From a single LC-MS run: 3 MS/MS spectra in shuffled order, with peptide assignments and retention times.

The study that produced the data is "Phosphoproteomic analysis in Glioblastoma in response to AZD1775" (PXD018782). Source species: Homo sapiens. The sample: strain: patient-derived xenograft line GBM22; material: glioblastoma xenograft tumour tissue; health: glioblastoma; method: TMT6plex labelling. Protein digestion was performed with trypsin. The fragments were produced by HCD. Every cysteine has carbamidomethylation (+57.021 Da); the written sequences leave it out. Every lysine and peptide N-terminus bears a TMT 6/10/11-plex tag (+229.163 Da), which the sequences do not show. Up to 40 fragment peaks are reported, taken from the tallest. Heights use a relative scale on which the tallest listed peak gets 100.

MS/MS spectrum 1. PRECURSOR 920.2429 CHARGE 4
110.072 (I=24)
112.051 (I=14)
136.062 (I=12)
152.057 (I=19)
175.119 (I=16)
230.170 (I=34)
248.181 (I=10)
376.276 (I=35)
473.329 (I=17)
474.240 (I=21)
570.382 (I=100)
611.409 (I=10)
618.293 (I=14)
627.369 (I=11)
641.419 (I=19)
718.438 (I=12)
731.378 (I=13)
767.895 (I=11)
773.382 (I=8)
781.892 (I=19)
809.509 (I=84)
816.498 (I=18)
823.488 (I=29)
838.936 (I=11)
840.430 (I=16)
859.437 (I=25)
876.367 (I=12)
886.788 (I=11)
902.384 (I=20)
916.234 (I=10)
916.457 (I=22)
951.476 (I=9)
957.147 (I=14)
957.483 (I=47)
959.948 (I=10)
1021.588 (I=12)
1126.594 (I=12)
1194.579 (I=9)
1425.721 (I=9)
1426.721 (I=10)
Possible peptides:
* EDGSLQGPIGNQHIY[Phospho]QPVGKPDPAAPPK: 99%
Peak identities: [(376.276, "y1"), (473.329, "y2"), (570.382, "y3"), (641.419, "y4"), (809.509, "y6"), (1021.588, "y8"), (718.438, "y10^2"), (816.498, "y12^2"), (474.240, "b2"), (618.293, "b4"), (731.378, "b5"), (859.437, "b6"), (916.457, "b7"), (1126.594, "b9"), (1425.721, "b12"), (781.892, "b13^2"), (959.948, "b15^2"), (957.147, "b22^3"), (773.382, "b13-NH3^2"), (611.409, "internal-PVGK"), (627.369, "internal-GKPD"), (823.488, "internal-PVGKPD"), (110.072, "imm. H"), (230.170, "whole tag"), (957.483, "b22^3 iso1"), (1426.721, "b12 iso1")]
RT (min): 78.3

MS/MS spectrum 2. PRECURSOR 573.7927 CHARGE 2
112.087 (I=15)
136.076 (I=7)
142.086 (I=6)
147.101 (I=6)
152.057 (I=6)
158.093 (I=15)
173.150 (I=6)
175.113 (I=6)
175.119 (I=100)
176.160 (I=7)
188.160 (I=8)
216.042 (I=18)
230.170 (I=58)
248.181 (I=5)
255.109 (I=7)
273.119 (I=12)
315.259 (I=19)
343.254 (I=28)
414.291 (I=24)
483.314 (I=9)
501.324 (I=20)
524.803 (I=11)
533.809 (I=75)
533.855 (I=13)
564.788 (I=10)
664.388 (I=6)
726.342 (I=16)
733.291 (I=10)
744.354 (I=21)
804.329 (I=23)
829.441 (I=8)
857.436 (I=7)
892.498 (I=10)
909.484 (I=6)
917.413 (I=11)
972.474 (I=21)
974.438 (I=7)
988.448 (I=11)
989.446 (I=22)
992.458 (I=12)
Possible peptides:
* LASY[Phospho]LDR: 99%
Peak identities: [(175.119, "y1"), (733.291, "y5"), (804.329, "y6"), (343.254, "b1"), (414.291, "b2"), (501.324, "b3"), (744.354, "b4"), (857.436, "b5"), (972.474, "b6"), (158.093, "y1-NH3"), (273.119, "y2-NH3"), (483.314, "b3-H2O"), (726.342, "b4-H2O"), (315.259, "a1"), (829.441, "a5"), (524.803, "precursor-H3PO4^2"), (564.788, "precursor-H2O^2"), (112.087, "imm. R-NH3"), (136.076, "imm. Y"), (216.042, "imm. Y(ph)"), (230.170, "whole tag")]
RT (min): 75.1

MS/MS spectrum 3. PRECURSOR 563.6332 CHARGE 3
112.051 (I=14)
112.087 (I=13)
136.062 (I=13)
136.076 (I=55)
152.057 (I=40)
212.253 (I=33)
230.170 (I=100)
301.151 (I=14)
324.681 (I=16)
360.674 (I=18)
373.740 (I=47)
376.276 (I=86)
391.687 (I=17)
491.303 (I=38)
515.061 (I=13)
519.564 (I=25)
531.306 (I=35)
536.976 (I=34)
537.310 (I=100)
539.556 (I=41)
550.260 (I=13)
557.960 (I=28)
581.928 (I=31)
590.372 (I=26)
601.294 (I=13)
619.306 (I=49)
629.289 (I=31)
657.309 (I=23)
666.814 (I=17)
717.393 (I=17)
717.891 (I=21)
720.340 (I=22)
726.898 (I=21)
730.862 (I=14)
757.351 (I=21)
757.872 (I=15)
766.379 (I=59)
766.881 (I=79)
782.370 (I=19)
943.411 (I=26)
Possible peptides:
* Y[Phospho]GVQADRVDK: 99%
Peak identities: [(376.276, "y1"), (491.303, "y2"), (590.372, "y3"), (373.740, "y4^2"), (629.289, "b3"), (757.351, "b4"), (943.411, "b6"), (550.260, "b7^2"), (657.309, "b9^2"), (601.294, "a3"), (557.960, "precursor-NH3^3"), (112.087, "imm. R-NH3"), (136.076, "imm. Y"), (230.170, "whole tag")]
RT (min): 33.6